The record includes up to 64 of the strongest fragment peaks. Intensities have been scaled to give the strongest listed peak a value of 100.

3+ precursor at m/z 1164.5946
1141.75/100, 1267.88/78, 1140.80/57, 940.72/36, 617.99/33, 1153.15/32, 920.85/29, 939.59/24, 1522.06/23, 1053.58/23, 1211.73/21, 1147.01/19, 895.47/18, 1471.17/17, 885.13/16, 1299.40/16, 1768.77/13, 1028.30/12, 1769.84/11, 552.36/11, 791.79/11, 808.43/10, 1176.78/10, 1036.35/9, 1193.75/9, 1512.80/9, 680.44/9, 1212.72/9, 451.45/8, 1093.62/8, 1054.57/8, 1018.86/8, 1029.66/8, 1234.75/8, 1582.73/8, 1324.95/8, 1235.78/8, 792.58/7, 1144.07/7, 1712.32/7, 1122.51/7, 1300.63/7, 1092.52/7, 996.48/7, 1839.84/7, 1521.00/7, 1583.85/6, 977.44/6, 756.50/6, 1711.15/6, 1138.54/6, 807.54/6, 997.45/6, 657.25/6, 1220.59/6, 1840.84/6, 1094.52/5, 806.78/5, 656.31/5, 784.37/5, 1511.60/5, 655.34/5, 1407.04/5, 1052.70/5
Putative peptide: [+304.2071]-NENC[+57.0215]TLQFEAAWALTNIASGTSQQTK[+304.2071] (99%)
Elemental formula: C138[13C]14H241N37[15N]4O50S
Precursor error: -0.8 ppm
Bonds covered: 15 of 25
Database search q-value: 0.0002
Observed mass: 3490.762 Da
Order taken from the database: N1-L6, Q7-F8, E9-A10, T15-A18
Peak labels:
mz,ion
451.45,y1
552.36,y2
680.44,y3
808.43,y4
895.47,y5
996.48,y6
1053.58,y7
1036.35,b6
656.31,b8++
1511.60,b10
1582.73,b11
1768.77,b12
885.13,b12++
1839.84,b13
920.85,b13++
977.44,b14++
1176.78,b18++
1299.40,b21++
1471.17,b24++
1122.51,y8-H2O
1140.80,b17++ or y8
1054.57,y7 iso1
1583.85,b11 iso1
1769.84,b12 iso1
1840.84,b13 iso1

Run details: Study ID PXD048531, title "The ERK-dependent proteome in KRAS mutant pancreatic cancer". The specimen is from Homo sapiens. Sample conditions: material: cultured cells; health: pancreatic ductal adenocarcinoma (KRAS mutant); extract: total peptides (global proteome); multiplexed conditions: SCH772984 1 uM vs vehicle (DMSO), 1 h and 24 h; fraction: 16. Enzymatic digestion was performed using trypsin. Mass spectrometer Orbitrap Fusion Lumos, fragmentation CID. Fragment tolerance: 0.5 m/z.